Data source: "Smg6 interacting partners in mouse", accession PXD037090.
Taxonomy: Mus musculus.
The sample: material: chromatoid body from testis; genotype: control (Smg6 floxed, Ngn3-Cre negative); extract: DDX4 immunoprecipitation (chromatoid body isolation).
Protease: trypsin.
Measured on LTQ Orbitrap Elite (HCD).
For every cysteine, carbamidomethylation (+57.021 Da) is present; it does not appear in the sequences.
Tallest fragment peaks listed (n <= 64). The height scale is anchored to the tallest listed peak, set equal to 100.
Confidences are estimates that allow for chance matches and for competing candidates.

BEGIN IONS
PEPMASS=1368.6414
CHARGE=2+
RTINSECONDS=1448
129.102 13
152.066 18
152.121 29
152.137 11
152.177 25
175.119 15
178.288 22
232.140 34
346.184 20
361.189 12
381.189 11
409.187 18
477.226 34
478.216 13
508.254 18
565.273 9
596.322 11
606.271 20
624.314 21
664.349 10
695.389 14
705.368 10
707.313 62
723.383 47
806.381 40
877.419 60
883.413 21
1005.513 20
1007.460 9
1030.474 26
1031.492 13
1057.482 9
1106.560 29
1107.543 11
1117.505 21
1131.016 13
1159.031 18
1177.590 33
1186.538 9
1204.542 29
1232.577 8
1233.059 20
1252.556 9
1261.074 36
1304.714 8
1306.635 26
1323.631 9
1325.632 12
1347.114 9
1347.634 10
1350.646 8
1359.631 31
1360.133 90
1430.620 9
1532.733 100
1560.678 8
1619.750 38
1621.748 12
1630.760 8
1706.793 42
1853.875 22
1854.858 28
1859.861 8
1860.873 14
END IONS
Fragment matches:
  175.119 y1
  232.140 y2
  346.184 y3
  409.187 int(GFGF)
  477.226 y4
  596.322 a6
  606.271 y5
  624.314 b6
  695.389 a7
  705.368 b7-H2O
  707.313 y6
  723.383 b7
  806.381 y7
  877.419 y8
  883.413 b8
  1005.513 y9
  1007.460 y18²⁺
  1030.474 b9
  1106.560 y10
  1117.505 b10
  1159.031 y21²⁺
  1177.590 y11
  1186.538 b11-H2O
  1204.542 b11
  1232.577 y22²⁺
  1252.556 y23-NH3²⁺
  1261.074 y23²⁺
  1306.635 y12
  1359.631 precursor-H2O²⁺
  1360.133 precursor-NH3²⁺
  1532.733 y14
  1706.793 y16
  1853.875 y17
  1859.861 b17
  1860.873 b17+i
Peptide matches:
- SKGFGFVCFSSPEEATKAVTEMNGR [almost certain, 99%]
Intensity explained: 71%; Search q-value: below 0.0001; Measured neutral mass: 2735.268 Da